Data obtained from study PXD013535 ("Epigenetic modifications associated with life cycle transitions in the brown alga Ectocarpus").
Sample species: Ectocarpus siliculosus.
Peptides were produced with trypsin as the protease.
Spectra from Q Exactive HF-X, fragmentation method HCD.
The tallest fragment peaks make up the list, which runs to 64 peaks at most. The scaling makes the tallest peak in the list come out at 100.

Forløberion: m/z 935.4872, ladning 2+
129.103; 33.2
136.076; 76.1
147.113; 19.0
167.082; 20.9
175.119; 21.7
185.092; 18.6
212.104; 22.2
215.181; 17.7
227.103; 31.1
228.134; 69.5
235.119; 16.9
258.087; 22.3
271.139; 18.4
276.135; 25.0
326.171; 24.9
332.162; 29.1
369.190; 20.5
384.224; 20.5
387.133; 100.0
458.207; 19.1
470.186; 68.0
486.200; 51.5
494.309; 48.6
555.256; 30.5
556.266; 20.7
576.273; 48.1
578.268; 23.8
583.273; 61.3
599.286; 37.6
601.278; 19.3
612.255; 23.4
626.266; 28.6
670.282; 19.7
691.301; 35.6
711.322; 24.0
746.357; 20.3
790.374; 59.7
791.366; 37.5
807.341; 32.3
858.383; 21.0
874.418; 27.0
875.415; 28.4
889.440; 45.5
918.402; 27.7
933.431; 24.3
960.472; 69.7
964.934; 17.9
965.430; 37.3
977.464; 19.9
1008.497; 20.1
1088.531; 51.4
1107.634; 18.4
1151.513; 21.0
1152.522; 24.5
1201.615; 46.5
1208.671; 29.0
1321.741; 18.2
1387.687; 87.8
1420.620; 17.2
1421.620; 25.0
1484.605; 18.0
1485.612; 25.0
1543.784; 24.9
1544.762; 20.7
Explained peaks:
m/z 175.119: y1
m/z 228.134: b2
m/z 271.139: internal-NVG
m/z 384.224: b4
m/z 576.273: y5
m/z 691.301: y6
m/z 790.374: y7
m/z 889.440: y8
m/z 960.472: y9
m/z 1088.531: y10
m/z 1201.615: y11
m/z 1387.687: y13
m/z 1543.784: y15
Leading candidate: LNVGVGELQAVVDSEQGR (prob. 0.99)
Calculated mass: 1868.9592 Da; Precursor mass error: +0.3 ppm; Explained intensity: 29%; Taxon: Ectocarpus siliculosus; Order not fixed by the main ion series: L1-N2, G6-E7, S14-G17
Likely co-fragmented peptide: C(+57.02)PEVLFQPSFIGM(+15.99)ESSGIHDC(+57.02)TFK, 3+, precursor 934.76. Ions: y1 147.113, b3 387.133, b4 486.200, y4 555.256, b5 599.286, y5 670.282, b6 746.357, y6 807.341, b7 874.418, y10 1151.513, y13 1484.605